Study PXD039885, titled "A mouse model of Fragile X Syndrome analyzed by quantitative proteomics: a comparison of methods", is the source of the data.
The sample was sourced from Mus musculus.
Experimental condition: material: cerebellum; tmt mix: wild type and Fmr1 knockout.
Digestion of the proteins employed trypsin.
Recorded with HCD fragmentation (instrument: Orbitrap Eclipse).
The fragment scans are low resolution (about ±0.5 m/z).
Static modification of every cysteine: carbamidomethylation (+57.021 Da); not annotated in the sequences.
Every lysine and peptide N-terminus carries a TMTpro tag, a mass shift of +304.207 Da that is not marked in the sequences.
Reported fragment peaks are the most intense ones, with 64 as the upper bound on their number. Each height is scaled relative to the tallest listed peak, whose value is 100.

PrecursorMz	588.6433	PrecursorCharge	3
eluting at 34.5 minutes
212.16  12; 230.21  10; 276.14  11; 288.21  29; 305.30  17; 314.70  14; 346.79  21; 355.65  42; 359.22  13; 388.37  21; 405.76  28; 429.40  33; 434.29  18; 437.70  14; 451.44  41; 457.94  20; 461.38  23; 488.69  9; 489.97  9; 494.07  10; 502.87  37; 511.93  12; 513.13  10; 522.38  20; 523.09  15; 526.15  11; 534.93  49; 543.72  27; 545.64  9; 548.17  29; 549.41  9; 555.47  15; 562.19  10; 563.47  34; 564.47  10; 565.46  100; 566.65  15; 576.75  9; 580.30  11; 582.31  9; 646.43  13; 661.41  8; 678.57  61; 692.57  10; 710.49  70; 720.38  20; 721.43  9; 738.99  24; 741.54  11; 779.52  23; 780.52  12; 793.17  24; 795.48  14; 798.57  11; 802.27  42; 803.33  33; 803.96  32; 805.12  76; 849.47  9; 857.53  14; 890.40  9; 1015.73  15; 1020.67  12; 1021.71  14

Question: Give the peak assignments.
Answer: b4^2 429.40, b1 434.29, y1 451.44, b6-H2O^2 534.93, b2 563.47, b2 iso1 564.47, y2 565.46, y2 iso1 566.65, y3 678.57, b3 710.49, y4 779.52, y4 iso1 780.52, b4 857.53

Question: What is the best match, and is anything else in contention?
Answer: EEM[Oxidation]M[Oxidation]QTLNK (confidence 0.99)

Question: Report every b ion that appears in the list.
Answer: b1, b2, b3 and b4.

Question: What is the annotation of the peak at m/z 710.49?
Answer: mz=710.49; ion=b3; description=the first 3 residues (EEM), charge 1+